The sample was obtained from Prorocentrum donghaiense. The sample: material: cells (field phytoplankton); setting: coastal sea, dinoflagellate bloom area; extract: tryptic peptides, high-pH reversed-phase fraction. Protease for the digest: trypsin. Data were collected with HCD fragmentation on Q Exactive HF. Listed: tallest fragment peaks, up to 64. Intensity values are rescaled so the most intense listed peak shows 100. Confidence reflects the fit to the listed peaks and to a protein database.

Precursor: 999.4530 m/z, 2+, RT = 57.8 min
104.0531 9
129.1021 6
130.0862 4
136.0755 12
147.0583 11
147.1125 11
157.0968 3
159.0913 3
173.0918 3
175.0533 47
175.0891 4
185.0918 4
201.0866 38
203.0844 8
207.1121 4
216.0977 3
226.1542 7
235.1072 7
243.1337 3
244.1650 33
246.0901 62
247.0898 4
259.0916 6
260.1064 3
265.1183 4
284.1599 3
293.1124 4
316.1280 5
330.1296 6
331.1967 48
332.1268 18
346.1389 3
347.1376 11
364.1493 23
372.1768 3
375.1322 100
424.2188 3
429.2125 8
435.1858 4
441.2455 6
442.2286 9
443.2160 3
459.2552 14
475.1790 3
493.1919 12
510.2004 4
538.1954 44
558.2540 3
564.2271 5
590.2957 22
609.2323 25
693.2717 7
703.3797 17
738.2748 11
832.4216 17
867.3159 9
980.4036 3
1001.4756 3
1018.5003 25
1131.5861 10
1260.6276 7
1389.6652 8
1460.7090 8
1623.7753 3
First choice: (carb)-MAEYAEELWELMQSPK - good
PTMs: carbamylation on the N-terminus
Calculated monoisotopic mass: 1996.8911 Da
Precursor mass error: +0.2 ppm
Intensity explained: 93%
Backbone bonds with an ion: 15 of 15
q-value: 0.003
Precursor neutral mass: 1996.891 Da
Order taken from the database: none
Assignments: {"104.0531": "immonium M", "129.1021": "y1-H2O", "130.0862": "y1-NH3", "136.0755": "immonium Y", "147.0583": "a1", "147.1125": "y1", "157.0968": "internal SP-CO", "159.0913": "immonium W", "173.0918": "internal AE-CO", "175.0533": "b1", "185.0918": "internal SP", "201.0866": "internal AE", "207.1121": "internal YA-CO", "216.0977": "internal QS", "226.1542": "y2-H2O", "235.1072": "internal YA", "243.1337": "internal EL", "244.1650": "y2", "246.0901": "b2", "259.0916": "internal EE", "260.1064": "internal MQ", "265.1183": "internal EY-CO", "293.1124": "internal EY", "316.1280": "internal WE", "330.1296": "internal AEE", "331.1967": "y3", "346.1389": "internal AEY-H2O", "347.1376": "a3", "364.1493": "internal AEY", "372.1768": "internal EEL", "375.1322": "b3", "429.2125": "internal ELW", "435.1858": "internal AEYA", "441.2455": "y4-H2O", "442.2286": "y4-NH3", "443.2160": "internal AEEL", "459.2552": "y4", "493.1919": "internal EYAE", "510.2004": "a4", "538.1954": "b4", "558.2540": "internal EELW", "590.2957": "y5", "609.2323": "b5", "703.3797": "y6", "738.2748": "b6", "832.4216": "y7", "867.3159": "b7", "980.4036": "b8", "1001.4756": "y8-NH3", "1018.5003": "y8", "1131.5861": "y9", "1260.6276": "y10", "1389.6652": "y11", "1460.7090": "y12", "1623.7753": "y13"}